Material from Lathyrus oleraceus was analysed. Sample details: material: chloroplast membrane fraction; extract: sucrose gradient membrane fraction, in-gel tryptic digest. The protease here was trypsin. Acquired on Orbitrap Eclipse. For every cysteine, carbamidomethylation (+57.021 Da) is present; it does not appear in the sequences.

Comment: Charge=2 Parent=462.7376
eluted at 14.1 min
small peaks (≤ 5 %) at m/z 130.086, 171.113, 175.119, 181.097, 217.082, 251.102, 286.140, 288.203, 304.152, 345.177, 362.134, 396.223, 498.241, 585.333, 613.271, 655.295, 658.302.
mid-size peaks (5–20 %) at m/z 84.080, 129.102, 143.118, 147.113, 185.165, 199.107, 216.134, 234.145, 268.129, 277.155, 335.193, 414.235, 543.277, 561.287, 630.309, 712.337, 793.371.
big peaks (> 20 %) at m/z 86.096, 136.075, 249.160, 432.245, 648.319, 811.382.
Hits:
1) IYSEPTSK 0.99
Elemental formula: C41H65N9O15
Calculated mass: 923.4600 Da
Precursor mass error: +0.7 ppm
Explained intensity: 92%
Organism: Pisum sativum
Precursor neutral mass: 923.461 Da
Peak annotations: imm K-NH3 = 84.080, imm L/I = 86.096, y1-H2O = 129.102, y1-NH3 = 130.086, imm Y = 136.075, y1 = 147.113, int. PT-CO = 171.113, int. PT-H2O = 181.097, int. PT = 199.107, y2-H2O = 216.134, int. SE = 217.082, y2 = 234.145, a2 = 249.160, int. YS = 251.102, int. PTS-H2O = 268.129, b2 = 277.155, int. PTS = 286.140, y3 = 335.193, y4-H2O = 414.235, y4 = 432.245, y5-H2O = 543.277, y5 = 561.287, y6-H2O = 630.309, y6 = 648.319, y7-H2O = 793.371, y7 = 811.382